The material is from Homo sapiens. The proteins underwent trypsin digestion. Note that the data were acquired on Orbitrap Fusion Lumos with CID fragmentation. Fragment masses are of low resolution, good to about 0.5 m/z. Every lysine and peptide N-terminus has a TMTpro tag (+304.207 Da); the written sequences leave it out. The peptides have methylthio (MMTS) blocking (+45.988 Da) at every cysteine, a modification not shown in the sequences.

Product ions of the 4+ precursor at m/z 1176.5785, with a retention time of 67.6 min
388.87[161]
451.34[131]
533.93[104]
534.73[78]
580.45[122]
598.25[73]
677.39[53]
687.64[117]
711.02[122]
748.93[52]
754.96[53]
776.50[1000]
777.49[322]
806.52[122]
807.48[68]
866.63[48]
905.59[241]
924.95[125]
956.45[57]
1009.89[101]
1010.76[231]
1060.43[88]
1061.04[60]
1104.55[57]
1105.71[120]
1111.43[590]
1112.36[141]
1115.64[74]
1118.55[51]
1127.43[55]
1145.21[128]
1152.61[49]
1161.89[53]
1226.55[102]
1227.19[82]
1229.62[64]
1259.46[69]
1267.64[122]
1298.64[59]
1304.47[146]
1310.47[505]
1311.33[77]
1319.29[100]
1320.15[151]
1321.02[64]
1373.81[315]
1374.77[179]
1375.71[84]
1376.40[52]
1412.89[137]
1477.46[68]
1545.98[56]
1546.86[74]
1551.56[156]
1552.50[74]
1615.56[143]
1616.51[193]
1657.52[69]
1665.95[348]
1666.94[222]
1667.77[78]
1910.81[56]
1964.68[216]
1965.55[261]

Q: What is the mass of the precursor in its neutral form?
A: Applying (m/z − 1.00728) × 4 yields 4702.285 Da.

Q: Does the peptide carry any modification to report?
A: No, nothing to report.

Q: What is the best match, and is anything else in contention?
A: {"EVTKGPAESPDEGITTTEGEGECEQTPEELEPVEK": 0.99}

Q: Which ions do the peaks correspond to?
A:
y4++ 388.87
y1 451.34
b4++ 533.93
y2 580.45
y9++ 687.64
b8++ 711.02
y4 776.50
y4 13C 777.49
y12++ 866.63
y5 905.59
b12++ 924.95
b14++ 1009.89
b5-H2O 1105.71
b16++ 1111.43
y17++ 1127.43
b17-H2O++ 1152.61
b17++ 1161.89
b18++ 1226.55
b20-H2O++ 1310.47
b20++ 1319.29
y9 1373.81
y9 13C 1374.77
b24++ 1551.56
b25++ 1615.56
b26++ 1665.95
b31++ 1964.68